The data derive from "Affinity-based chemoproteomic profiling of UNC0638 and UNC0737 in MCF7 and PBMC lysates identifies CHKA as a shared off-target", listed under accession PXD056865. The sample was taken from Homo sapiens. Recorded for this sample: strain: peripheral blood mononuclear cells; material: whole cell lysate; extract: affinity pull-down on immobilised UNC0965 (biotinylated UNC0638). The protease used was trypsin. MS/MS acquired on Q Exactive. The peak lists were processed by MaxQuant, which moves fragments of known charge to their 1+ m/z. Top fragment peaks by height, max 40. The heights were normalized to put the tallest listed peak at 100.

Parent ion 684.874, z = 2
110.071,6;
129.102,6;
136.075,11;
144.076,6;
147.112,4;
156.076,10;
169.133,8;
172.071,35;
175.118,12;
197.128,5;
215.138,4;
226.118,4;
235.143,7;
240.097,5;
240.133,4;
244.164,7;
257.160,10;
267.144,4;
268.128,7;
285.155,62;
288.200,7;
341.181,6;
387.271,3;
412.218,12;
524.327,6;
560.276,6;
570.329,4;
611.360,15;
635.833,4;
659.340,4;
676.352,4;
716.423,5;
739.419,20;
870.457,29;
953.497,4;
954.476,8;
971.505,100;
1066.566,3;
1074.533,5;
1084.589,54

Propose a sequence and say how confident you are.
NGLITMQSHVIR
Confidence in the match: almost certain, 99%
Alternatives: none close

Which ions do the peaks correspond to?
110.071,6 [imm H];
129.102,6 [unassigned];
136.075,11 [unassigned];
144.076,6 [a(2)];
147.112,4 [unassigned];
156.076,10 [unassigned];
169.133,8 [unassigned];
172.071,35 [b(2)];
175.118,12 [y(1)];
197.128,5 [internal-IT-H2O];
215.138,4 [internal-IT];
226.118,4 [unassigned];
235.143,7 [unassigned];
240.097,5 [unassigned];
240.133,4 [unassigned];
244.164,7 [unassigned];
257.160,10 [a(3)];
267.144,4 [b(3)-H2O];
268.128,7 [b(3)-NH3];
285.155,62 [b(3)];
288.200,7 [y(2)];
341.181,6 [unassigned];
387.271,3 [y(3)];
412.218,12 [unassigned];
524.327,6 [y(4)];
560.276,6 [unassigned];
570.329,4 [unassigned];
611.360,15 [y(5)];
635.833,4 [unassigned];
659.340,4 [unassigned];
676.352,4 [unassigned];
716.423,5 [unassigned];
739.419,20 [y(6)];
870.457,29 [y(7)];
953.497,4 [y(8)-H2O];
954.476,8 [y(8)-NH3];
971.505,100 [y(8)];
1066.566,3 [unassigned];
1074.533,5 [unassigned];
1084.589,54 [y(9)]

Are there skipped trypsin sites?
None present.